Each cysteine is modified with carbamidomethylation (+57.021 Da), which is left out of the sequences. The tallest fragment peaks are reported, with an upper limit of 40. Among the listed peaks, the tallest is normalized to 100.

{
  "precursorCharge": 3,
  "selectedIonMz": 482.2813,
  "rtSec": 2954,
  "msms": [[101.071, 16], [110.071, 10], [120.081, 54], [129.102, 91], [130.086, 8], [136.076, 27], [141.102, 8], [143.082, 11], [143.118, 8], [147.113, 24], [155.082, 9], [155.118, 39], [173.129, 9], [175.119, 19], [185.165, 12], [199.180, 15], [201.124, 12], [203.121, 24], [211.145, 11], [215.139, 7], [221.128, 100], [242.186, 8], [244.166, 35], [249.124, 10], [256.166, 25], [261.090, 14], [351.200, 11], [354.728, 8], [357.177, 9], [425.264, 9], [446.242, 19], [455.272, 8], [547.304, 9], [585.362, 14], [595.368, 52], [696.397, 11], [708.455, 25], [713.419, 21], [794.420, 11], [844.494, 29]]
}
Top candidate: VMEIKPGFPVTVK (prob. 60%); or something unlisted (prob. 40%)
Observed mass: 1443.822 Da
Assigned peaks: y1 at 147.113, y8 at 844.494, y1-H2O at 129.102, y1-NH3 at 130.086, y4-NH3++ at 215.139, a2 at 203.121, immonium F at 120.081
Probably mixed in: AALLGLLHR, 2+, precursor 482.31. Ions: b2 at 143.082, y1 at 175.119, b3 at 256.166, y3 at 425.264, y5 at 595.368, y6 at 708.455

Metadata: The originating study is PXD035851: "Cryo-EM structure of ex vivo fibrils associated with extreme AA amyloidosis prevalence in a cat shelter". The origin of the sample is Felis catus. Experimental condition: strain: domestic short hair; material: kidney; health: AA amyloidosis with renal failure; setting: animal shelter. The proteins underwent trypsin digestion. Instrument: Q Exactive, HCD.